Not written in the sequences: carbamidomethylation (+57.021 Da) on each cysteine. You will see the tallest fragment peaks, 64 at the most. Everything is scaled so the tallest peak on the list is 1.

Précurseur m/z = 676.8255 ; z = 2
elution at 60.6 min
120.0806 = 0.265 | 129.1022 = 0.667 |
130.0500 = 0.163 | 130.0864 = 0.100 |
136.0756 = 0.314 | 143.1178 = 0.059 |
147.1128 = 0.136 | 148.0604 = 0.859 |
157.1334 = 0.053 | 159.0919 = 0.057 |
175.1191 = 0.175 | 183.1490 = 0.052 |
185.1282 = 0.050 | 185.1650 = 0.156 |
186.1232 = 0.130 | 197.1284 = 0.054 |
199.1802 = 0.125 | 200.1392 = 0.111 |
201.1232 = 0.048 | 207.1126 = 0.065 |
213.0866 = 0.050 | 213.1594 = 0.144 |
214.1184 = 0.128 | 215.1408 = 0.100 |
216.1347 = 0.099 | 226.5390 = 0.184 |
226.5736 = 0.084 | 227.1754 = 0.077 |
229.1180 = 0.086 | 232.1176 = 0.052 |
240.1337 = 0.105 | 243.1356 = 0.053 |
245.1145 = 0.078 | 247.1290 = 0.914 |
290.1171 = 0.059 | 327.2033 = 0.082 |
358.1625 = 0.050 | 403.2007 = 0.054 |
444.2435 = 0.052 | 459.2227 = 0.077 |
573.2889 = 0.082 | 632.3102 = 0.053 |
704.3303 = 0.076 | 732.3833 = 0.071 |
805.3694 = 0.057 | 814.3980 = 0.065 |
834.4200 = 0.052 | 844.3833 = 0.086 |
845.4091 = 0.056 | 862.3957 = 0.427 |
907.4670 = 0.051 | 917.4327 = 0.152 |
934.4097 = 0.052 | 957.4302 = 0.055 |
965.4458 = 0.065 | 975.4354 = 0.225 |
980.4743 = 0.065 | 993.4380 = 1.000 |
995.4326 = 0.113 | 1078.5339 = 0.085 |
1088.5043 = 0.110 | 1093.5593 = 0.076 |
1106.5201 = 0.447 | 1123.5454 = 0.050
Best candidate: SKVEEMTGMIVE, probability 0.99
Molecular formula: C56H97N13O21S2 | Precursor mass error: +0.1 ppm | Share of listed intensity explained: 54% | Taxon: Fervidobacterium pennivorans | Cleavage: one end was not made by the enzyme
Matched peaks:
- 148.0604: y1
- 247.1290: y2
- 216.1347: b2
- 444.2435: b4
- 573.2889: b5
- 704.3303: b6
- 805.3694: b7
- 862.3957: b8
- 993.4380: b9
- 1106.5201: b10
- 130.0500: y1-H2O
- 229.1180: y2-H2O
- 844.3833: b8-H2O
- 975.4354: b9-H2O
- 1088.5043: b10-H2O
- 965.4458: a9
- 1078.5339: a10
- 185.1650: internal IV-CO
- 213.1594: internal IV
- 290.1171: internal MTG
- 358.1625: internal VEE
- 403.2007: internal TGMI

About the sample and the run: Organism(s): Fervidobacterium pennivorans DSM 9078. Experimental condition: strain: DSM 9078; genome: CP003260. Digestion enzyme: trypsin. Recorded on Orbitrap Exploris 480.